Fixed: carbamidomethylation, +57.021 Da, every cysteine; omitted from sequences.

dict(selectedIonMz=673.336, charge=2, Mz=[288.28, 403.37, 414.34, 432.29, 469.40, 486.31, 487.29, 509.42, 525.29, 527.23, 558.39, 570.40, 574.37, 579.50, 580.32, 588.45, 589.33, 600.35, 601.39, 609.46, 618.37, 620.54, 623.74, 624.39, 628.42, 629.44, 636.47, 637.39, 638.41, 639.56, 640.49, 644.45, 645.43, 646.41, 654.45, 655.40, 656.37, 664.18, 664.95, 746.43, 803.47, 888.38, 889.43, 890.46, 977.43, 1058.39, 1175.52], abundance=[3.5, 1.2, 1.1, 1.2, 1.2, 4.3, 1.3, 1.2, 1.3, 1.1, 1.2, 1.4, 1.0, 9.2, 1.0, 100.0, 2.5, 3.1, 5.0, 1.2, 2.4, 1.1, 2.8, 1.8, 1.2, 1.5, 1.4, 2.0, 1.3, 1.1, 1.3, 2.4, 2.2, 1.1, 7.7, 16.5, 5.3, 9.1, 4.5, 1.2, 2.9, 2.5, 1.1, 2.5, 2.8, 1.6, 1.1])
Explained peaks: 288.28 y_2 | 618.37 y_5 | 803.47 y_7 | 890.46 y_8 | 977.43 y_9 | 588.45 y_11^2 | 623.74 y_12^2 | 601.39 y_5-NH3 | 579.50 y_11-H2O^2 | 664.18 parent-H2O^2
Sequence: VAPTSSGQSQDLR (prob. 99%)
Modified residues: none
Calculated monoisotopic mass: 1344.6634 Da

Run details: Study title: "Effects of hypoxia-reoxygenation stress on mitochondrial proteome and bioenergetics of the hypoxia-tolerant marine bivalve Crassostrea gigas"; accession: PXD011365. Taxon: Magallana gigas. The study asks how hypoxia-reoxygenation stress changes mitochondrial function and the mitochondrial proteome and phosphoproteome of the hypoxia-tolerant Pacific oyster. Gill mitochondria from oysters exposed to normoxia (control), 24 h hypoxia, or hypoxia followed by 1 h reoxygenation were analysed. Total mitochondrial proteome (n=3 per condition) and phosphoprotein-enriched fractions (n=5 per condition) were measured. The sample: material: gill mitochondria; extract: phosphoprotein-enriched mitochondrial proteins. The protease used was trypsin. Low-resolution MS/MS; allow 0.5 m/z on fragment masses.